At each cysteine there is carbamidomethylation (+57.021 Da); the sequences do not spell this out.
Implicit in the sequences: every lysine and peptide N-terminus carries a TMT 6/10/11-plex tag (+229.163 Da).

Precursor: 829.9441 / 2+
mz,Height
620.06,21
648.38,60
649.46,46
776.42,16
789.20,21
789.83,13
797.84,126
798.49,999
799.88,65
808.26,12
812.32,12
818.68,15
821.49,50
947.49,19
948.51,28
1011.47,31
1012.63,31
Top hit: TTAM[Oxidation]VFDNLFVR
Reliability: 0.60
Precursor neutral mass: 1657.874 Da
Fragment annotation: 648.38 = y5 | 1011.47 = b7

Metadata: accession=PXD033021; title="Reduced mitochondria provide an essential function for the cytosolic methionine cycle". Biological source: Paratrimastix pyriformis. Recorded for this sample: material: cells; tmt channels: differential centrifugation subcellular fractions (LOPIT). Proteins were cut into peptides with trypsin. Instrument used: Orbitrap Fusion. Fragmentation used: CID. The fragment scans are low resolution (about ±0.5 m/z).